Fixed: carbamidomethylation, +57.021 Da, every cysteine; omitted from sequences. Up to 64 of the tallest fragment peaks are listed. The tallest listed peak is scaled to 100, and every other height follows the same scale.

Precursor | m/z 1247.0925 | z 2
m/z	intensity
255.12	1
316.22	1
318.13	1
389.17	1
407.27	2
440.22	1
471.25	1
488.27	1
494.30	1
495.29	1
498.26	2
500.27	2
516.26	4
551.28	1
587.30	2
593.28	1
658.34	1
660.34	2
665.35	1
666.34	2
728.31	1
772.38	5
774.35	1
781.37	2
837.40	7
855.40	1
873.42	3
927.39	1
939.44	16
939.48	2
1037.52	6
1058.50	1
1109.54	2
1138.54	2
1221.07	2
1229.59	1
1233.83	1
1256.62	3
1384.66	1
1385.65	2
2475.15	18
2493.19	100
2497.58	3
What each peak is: 407.27 (y3+ +LFK), 494.30 (y4+ +S), 666.34 (y6+ +N[Deamidated]G), 781.37 (y7+ +D), 939.44 (y9+ +TG), 1109.54 (y11+ +AV), 1256.62 (y12+ +F), 516.26 (b5+), 587.30 (b6+ +A), 658.34 (b7+ +A), 772.38 (b8+ +N), 873.42 (b9+ +T), 1384.66 (b13+), 1138.54 (y22-NH3++), 498.26 (b5-H2O+), 855.40 (b9-H2O+), 488.27 (a5+), 2493.19 (p+), 318.13 (int TTD), 1385.65 (b13+ M+1)
Rank 1: VTTDVAANTSNYFAVTGDN[Deamidated]GSLFK - strong
Modifications: deamidation on N19 | Elemental formula: C109H165N27O40 | Mass error: -0.1 ppm | Bonds covered: 12 of 23 | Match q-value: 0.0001 | From protein: Uncharacterized conserved protein (SAMN05444388_11022, A0A1M5SJA8) | Location: 198-221 | Taxon: Flavobacterium johnsoniae | Precursor neutral mass: 2492.170 Da

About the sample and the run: Derived from Flavobacterium johnsoniae. Sample conditions: medium: CYE medium. For digestion, trypsin was used. MS instrument: timsTOF Pro.